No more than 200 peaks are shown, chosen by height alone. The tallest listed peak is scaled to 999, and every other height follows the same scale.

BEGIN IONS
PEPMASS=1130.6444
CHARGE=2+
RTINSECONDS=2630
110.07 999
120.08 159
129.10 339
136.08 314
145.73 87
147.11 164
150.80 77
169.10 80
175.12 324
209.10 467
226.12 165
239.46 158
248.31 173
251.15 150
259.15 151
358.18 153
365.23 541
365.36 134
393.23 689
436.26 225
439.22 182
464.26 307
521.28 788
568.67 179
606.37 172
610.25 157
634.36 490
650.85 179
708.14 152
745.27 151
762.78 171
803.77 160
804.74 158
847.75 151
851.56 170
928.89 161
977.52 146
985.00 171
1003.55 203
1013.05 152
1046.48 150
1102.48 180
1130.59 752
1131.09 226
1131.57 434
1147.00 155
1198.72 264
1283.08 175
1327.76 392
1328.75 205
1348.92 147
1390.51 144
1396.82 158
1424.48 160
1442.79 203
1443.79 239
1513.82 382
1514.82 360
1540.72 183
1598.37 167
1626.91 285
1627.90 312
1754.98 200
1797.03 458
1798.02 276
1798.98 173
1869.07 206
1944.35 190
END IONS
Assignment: AAIHAGIIADELGGQISVLQRK
ID confidence: 0.90
Modified residues: none; Chemical formula: C99H170N30O30; Calculated monoisotopic mass: 2259.2699 Da; Precursor error: +1.9 ppm; Explained intensity: 45%; Precursor neutral mass: 2259.274 Da; Stretches of unproven order: A1-H4, L12-R21
Annotation:
| m/z | ion |
|---|---|
| 147.11 | y1 |
| 1198.72 | y11 |
| 1327.76 | y12 |
| 1442.79 | y13 |
| 1513.82 | y14 |
| 1626.91 | y15 |
| 1797.03 | y17 |
| 393.23 | b4 |
| 464.26 | b5 |
| 521.28 | b6 |
| 634.36 | b7 |
| 129.10 | y1-H2O |
| 365.23 | a4 |
| 436.26 | a5 |
| 606.37 | a7 |
| 110.07 | imm. H |
| 1328.75 | y12 13C |
| 1443.79 | y13 13C |
| 1514.82 | y14 13C |
| 1798.02 | y17 13C |

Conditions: Sample details: run type: standard. Fragmented using HCD. Source: synthetic peptides.